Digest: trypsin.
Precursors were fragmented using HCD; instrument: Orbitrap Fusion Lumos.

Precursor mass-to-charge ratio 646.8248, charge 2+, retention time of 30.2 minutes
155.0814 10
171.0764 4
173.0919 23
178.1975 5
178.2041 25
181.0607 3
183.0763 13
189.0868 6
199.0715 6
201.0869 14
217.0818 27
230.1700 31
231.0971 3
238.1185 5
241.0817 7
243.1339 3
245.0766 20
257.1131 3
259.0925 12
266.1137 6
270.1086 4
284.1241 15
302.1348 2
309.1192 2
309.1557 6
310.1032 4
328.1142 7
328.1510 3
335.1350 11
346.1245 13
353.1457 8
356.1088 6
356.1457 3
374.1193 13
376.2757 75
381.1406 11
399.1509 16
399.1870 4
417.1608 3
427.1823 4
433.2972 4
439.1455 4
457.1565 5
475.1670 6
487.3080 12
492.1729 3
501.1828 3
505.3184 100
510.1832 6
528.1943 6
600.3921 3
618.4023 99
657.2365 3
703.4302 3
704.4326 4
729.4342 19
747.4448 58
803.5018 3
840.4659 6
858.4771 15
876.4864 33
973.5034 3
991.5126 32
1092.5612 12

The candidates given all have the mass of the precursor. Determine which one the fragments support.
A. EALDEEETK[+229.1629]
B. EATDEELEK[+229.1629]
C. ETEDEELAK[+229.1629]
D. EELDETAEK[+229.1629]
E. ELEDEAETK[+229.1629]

B = EATDEELEK[+229.1629].

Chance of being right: 99%
Fragment annotation:
505.3184  y2
618.4023  y3
376.2757  y1
747.4448  y4
876.4864  y5
991.5126  y6
230.1700  cleaved tag
217.0818  TD internal
173.0919  a2
245.0766  DE internal
729.4342  y4-H2O
399.1509  b4-H2O
858.4771  y5-H2O
284.1241  b3-H2O
201.0869  b2
183.0763  b2-H2O
374.1193  DEE internal
346.1245  TDE internal
259.0925  EE internal
1092.5612  y7
487.3080  y2-H2O
328.1142  TDE-H2O internal
241.0817  EE-H2O internal
199.0715  TD-H2O internal
356.1088  DEE-H2O internal
528.1943  b5-H2O
189.0868  TD-CO internal
475.1670  TDEE internal
231.0971  EE-CO internal
657.2365  b6-H2O
417.1608  b4
973.5034  y6-H2O
243.1339  EL internal
600.3921  y3-H2O
302.1348  b3